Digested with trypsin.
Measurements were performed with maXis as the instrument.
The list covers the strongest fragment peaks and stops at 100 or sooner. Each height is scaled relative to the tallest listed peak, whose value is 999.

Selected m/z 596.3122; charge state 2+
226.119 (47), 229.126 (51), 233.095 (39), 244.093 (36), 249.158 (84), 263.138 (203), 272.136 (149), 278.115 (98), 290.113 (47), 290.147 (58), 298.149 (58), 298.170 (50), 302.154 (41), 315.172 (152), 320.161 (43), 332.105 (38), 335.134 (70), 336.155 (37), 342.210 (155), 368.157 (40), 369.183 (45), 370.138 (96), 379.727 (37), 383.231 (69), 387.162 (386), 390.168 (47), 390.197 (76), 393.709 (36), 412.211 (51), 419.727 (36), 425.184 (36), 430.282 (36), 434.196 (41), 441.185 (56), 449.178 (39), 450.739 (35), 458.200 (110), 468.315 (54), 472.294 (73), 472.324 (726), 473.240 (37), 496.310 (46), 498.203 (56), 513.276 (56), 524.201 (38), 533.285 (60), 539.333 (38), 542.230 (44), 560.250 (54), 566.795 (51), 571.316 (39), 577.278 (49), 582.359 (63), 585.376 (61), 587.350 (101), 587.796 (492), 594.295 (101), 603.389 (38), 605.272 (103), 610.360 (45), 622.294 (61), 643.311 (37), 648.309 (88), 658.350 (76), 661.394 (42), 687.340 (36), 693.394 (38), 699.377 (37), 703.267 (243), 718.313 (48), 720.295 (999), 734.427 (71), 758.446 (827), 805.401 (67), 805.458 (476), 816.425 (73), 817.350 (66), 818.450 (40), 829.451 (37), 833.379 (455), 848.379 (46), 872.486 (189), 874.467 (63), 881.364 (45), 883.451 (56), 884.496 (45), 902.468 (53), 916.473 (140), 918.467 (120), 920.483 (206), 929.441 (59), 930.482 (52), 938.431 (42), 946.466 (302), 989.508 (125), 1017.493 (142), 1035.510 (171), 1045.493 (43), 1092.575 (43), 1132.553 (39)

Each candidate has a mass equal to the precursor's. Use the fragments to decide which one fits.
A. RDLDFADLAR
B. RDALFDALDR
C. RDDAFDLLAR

Option C, RDDAFDLLAR.

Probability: 0.99
Marked peaks:
ion	m/z
b6	720.30
y4	472.32
precursor-NH3++	587.80
y7	805.46
b7	833.38
b3	387.16
b8	946.47
b6-NH3	703.27
y8	920.48
y9	1035.51
y3-NH3	342.21
b2	272.14
b9	1017.49
a9	989.51
a8	918.47
b4	458.20
b5	605.27
y5	587.35
b3-NH3	370.14
y6	734.43
b8-NH3	929.44
y8-H2O	902.47
y2-NH3	229.13